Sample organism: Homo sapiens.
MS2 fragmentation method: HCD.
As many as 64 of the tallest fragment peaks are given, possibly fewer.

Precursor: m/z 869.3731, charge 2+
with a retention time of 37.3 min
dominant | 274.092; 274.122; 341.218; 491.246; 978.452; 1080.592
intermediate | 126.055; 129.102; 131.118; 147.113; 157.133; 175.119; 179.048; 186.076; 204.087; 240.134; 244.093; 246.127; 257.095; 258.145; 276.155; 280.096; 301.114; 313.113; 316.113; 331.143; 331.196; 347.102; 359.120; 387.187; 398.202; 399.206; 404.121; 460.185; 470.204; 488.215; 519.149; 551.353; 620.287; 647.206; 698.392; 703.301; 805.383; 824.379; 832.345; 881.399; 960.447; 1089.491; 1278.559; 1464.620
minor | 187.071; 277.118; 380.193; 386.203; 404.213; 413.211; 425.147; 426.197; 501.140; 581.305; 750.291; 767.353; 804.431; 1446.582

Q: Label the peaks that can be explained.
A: y1 (147.113), y2 (276.155), y3 (404.213), y4 (491.246), y5 (620.287), y6 (767.353), y7 (824.379), y8 (881.399), y9 (978.452), y12 (1278.559), y14 (1464.620), b2 (274.122), b3 (331.143), b4 (460.185), y1-H2O (129.102), y2-H2O (258.145), y3-H2O (386.203), y3-NH3 (387.187), y9-H2O (960.447), y10-NH3 (1089.491), a2 (246.127), int. GE (187.071), int. DQ (244.093), int. FE (277.118), int. GDQ (301.114), int. C(cam)GE (347.102), int. GEGD (359.120), int. C(cam)GEG (404.121), int. PGGFE (488.215)

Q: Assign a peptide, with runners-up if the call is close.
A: LC(cam)GEGDQPGGFESQEK (confidence 99%)

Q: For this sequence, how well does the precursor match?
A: Taking 869.3729 as the calculated m/z, the error equals +0.3 ppm.

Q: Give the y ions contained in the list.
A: y1, y2, y3, y4, y5, y6, y7, y8, y9, y12 and y14.

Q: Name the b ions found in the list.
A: b2, b3 and b4.

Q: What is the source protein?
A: Transforming acidic coiled-coil-containing protein 2 (TACC2, O95359), residues 213 to 228.